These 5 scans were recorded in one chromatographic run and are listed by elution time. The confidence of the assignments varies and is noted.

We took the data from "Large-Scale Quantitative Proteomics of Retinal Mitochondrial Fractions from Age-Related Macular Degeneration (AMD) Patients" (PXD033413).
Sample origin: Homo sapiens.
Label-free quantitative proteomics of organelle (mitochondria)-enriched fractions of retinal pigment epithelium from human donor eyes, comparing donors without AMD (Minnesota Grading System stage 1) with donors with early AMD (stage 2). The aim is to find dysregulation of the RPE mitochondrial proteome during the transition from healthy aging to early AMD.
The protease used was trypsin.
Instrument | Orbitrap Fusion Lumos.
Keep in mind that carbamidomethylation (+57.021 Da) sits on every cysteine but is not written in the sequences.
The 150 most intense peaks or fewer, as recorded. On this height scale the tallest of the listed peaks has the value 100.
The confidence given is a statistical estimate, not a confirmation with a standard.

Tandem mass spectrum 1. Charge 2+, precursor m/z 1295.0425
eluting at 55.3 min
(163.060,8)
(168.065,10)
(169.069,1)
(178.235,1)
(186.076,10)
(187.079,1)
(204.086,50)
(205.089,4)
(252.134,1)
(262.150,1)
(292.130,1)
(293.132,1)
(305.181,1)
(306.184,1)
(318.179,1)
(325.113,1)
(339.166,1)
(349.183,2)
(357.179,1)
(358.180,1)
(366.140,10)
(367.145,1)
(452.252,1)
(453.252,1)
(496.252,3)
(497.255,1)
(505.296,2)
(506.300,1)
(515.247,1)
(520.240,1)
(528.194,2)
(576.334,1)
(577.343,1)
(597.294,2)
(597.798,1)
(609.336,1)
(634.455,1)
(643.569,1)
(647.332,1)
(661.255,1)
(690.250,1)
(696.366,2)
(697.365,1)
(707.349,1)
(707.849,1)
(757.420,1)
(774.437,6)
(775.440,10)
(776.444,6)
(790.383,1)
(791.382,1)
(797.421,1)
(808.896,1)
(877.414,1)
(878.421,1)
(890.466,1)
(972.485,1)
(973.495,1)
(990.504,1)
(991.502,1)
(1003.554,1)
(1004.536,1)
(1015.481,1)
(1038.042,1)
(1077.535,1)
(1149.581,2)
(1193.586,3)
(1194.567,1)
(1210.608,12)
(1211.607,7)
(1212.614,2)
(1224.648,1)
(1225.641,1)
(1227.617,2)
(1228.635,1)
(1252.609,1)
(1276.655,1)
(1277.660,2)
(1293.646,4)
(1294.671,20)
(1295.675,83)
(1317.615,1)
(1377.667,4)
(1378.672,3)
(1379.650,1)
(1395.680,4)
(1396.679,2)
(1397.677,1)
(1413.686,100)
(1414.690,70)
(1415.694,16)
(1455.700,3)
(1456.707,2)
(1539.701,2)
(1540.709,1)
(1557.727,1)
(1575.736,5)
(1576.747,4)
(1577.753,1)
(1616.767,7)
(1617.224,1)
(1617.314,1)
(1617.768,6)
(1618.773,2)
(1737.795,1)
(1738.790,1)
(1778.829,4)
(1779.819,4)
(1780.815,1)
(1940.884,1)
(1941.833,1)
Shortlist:
- QLHSSPGN(+1419.50)SSR [90%]
Mods: an N-glycan of composition HexNAc3Hex5 on N8; Error: +3.7 ppm; Share of listed intensity explained: 19%
Fragment ions:
m/z 349.183: y3
m/z 707.349: b7
m/z 168.065: ox HexNAc-2H2O
m/z 186.076: ox HexNAc-H2O
m/z 204.086: ox HexNAc
m/z 366.140: ox HexHexNAc
m/z 528.194: ox Hex2HexNAc
m/z 1575.736: Y2
m/z 1737.795: Y3
m/z 169.069: ox HexNAc-2H2O isotope
m/z 187.079: ox HexNAc-H2O isotope
m/z 205.089: ox HexNAc isotope
m/z 367.145: ox HexHexNAc isotope
m/z 1576.747: Y2 isotope
m/z 1577.753: Y2 2nd isotope
m/z 1738.790: Y3 isotope

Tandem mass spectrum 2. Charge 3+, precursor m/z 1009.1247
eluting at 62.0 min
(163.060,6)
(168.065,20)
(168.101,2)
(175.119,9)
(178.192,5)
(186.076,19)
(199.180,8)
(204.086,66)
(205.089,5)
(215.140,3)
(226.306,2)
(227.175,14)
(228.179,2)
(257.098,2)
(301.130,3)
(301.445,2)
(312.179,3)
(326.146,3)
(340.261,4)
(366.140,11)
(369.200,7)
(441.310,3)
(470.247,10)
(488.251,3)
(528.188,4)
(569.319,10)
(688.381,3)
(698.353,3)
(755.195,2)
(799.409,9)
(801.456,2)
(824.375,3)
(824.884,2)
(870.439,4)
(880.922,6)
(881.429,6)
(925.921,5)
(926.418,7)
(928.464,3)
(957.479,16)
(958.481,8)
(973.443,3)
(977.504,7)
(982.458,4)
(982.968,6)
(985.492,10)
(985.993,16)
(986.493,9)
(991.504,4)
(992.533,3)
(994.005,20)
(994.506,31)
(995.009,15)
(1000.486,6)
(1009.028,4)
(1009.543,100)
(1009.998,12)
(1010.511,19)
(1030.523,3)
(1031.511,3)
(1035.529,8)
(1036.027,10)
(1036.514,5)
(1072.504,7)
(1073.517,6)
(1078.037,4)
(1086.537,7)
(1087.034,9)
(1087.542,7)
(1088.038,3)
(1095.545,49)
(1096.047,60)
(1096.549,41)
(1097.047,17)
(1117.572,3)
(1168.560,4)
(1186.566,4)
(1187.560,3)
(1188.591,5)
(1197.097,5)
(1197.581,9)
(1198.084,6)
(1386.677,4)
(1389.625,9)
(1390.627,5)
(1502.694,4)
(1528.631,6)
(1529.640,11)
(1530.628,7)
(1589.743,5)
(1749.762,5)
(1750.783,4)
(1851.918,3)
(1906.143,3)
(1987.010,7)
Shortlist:
- ILLTCSLN(+1038.38)DSATEVTGHR [90%]
Mods: an N-glycan of composition HexNAc2Hex3Fuc1 on N8; Error: -2.3 ppm; Share of listed intensity explained: 60%
Fragment ions:
m/z 175.119: y1
m/z 312.179: y2
m/z 369.200: y3
m/z 470.247: y4
m/z 569.319: y5
m/z 698.353: y6
m/z 799.409: y7
m/z 870.439: y8
m/z 957.479: y9
m/z 1072.504: y10
m/z 1186.566: y11
m/z 1386.677: y13
m/z 824.375: y15²⁺
m/z 880.922: y16²⁺
m/z 227.175: b2
m/z 340.261: b3
m/z 441.310: b4
m/z 688.381: b6
m/z 801.456: b7
m/z 1030.523: b9
m/z 1117.572: b10
m/z 1188.591: b11
m/z 1529.640: y14-NH3
m/z 928.464: y17-H2O²⁺
m/z 199.180: a2
m/z 168.065: ox HexNAc-2H2O
m/z 186.076: ox HexNAc-H2O
m/z 204.086: ox HexNAc
m/z 366.140: ox HexHexNAc
m/z 528.188: ox Hex2HexNAc
m/z 994.005: Y0²⁺
m/z 1095.545: Y1²⁺
m/z 1168.560: Y1+Fuc²⁺
m/z 1197.097: Y2²⁺
m/z 1987.010: Y0
m/z 215.140: int. LT
m/z 205.089: ox HexNAc isotope
m/z 228.179: b2 isotope
m/z 824.884: y15²⁺ isotope
m/z 881.429: y16²⁺ isotope
m/z 958.481: y9 isotope
m/z 994.506: Y0²⁺ isotope
m/z 995.009: Y0²⁺ 2nd isotope
m/z 1096.047: Y1²⁺ isotope
m/z 1096.549: Y1²⁺ 2nd isotope
m/z 1097.047: Y1²⁺ 3rd isotope
m/z 1187.560: y11 isotope

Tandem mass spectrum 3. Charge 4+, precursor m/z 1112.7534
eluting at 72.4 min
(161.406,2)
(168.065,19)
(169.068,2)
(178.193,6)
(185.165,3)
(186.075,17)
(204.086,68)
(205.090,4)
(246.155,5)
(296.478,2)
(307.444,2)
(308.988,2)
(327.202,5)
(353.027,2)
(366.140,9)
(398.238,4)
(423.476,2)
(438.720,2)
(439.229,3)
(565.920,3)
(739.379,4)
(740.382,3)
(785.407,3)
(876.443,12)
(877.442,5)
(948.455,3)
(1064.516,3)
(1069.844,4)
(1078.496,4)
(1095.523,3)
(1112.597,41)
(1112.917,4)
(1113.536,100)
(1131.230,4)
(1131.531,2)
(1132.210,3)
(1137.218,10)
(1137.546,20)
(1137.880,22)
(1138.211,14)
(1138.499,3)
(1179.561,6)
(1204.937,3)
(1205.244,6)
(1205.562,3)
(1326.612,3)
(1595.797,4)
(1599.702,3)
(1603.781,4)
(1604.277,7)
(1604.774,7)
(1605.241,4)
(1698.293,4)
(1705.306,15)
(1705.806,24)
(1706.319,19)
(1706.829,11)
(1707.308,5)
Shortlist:
- VLNAIEDNGLKNSTFTYFTSDHGGHLEAR, glycosylated (about 1241 Da of glycan, composition uncertain) [90%]
Fragment ions:
m/z 246.155: y2
m/z 739.379: y7
m/z 876.443: y8
m/z 438.720: y8²⁺
m/z 1078.496: y10
m/z 1179.561: y11
m/z 1326.612: y12
m/z 327.202: b3
m/z 398.238: b4
m/z 185.165: a2
m/z 168.065: ox HexNAc-2H2O
m/z 186.075: ox HexNAc-H2O
m/z 204.086: ox HexNAc
m/z 366.140: ox HexHexNAc
m/z 1137.218: Y1³⁺
m/z 1603.781: Y0²⁺
m/z 1705.306: Y1²⁺
m/z 169.068: ox HexNAc-2H2O isotope
m/z 205.090: ox HexNAc isotope
m/z 740.382: y7 isotope
m/z 877.442: y8 isotope
m/z 1137.546: Y1³⁺ isotope
m/z 1137.880: Y1³⁺ 2nd isotope
m/z 1138.211: Y1³⁺ 3rd isotope
m/z 1604.277: Y0²⁺ isotope
m/z 1604.774: Y0²⁺ 2nd isotope
m/z 1705.806: Y1²⁺ isotope
m/z 1706.319: Y1²⁺ 2nd isotope
m/z 1706.829: Y1²⁺ 3rd isotope

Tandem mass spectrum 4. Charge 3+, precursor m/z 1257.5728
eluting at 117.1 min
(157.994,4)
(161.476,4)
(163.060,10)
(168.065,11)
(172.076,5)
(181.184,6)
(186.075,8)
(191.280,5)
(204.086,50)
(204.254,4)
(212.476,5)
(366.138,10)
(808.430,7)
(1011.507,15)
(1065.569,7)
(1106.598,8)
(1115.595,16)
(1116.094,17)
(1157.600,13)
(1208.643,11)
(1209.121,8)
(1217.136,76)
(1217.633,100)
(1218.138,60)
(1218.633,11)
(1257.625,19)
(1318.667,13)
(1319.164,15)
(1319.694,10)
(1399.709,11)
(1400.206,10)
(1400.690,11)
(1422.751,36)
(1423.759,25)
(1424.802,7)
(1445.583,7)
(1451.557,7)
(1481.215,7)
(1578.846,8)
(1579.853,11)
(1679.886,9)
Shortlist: no peptide assigned

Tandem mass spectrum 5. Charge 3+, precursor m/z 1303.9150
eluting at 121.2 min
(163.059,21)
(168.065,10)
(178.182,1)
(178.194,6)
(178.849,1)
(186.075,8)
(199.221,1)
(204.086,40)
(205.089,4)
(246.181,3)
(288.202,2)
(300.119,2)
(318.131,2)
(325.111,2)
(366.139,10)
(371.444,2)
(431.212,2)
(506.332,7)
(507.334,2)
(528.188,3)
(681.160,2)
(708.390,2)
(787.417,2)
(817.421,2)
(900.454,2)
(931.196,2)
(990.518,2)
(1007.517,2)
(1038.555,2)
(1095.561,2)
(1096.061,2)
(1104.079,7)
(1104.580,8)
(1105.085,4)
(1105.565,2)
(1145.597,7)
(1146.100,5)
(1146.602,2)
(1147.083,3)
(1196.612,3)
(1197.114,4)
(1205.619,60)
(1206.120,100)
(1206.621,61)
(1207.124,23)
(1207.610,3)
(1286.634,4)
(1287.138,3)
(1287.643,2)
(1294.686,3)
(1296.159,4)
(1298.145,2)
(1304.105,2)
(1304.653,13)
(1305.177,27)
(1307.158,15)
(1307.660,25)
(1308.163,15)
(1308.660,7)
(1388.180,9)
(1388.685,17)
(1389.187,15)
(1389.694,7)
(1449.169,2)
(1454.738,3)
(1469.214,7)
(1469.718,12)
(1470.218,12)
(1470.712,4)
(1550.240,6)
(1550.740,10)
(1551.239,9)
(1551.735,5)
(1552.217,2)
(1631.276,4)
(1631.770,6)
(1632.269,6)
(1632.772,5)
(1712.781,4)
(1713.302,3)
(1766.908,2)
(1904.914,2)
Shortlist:
- STEILQDLTDRN(+1702.58)ISDFLVK [90%]
Mods: an N-glycan of composition HexNAc2Hex8 on N12; Error: -1.6 ppm; Share of listed intensity explained: 75%
Fragment ions:
m/z 246.181: y2
m/z 506.332: y4
m/z 708.390: y6
m/z 318.131: b3
m/z 431.212: b4
m/z 900.454: b8
m/z 300.119: b3-H2O
m/z 168.065: ox HexNAc-2H2O
m/z 186.075: ox HexNAc-H2O
m/z 204.086: ox HexNAc
m/z 366.139: ox HexHexNAc
m/z 528.188: ox Hex2HexNAc
m/z 1104.079: Y0²⁺
m/z 1205.619: Y1²⁺
m/z 1307.158: Y2²⁺
m/z 1388.180: Y3²⁺
m/z 1469.214: Y4²⁺
m/z 1550.240: Y5²⁺
m/z 205.089: ox HexNAc isotope
m/z 507.334: y4 isotope
m/z 1104.580: Y0²⁺ isotope
m/z 1105.085: Y0²⁺ 2nd isotope
m/z 1206.120: Y1²⁺ isotope
m/z 1206.621: Y1²⁺ 2nd isotope
m/z 1207.124: Y1²⁺ 3rd isotope
m/z 1307.660: Y2²⁺ isotope
m/z 1308.163: Y2²⁺ 2nd isotope
m/z 1308.660: Y2²⁺ 3rd isotope
m/z 1388.685: Y3²⁺ isotope
m/z 1389.187: Y3²⁺ 2nd isotope
m/z 1389.694: Y3²⁺ 3rd isotope
m/z 1469.718: Y4²⁺ isotope
m/z 1470.218: Y4²⁺ 2nd isotope
m/z 1470.712: Y4²⁺ 3rd isotope
m/z 1550.740: Y5²⁺ isotope
m/z 1551.239: Y5²⁺ 2nd isotope
m/z 1551.735: Y5²⁺ 3rd isotope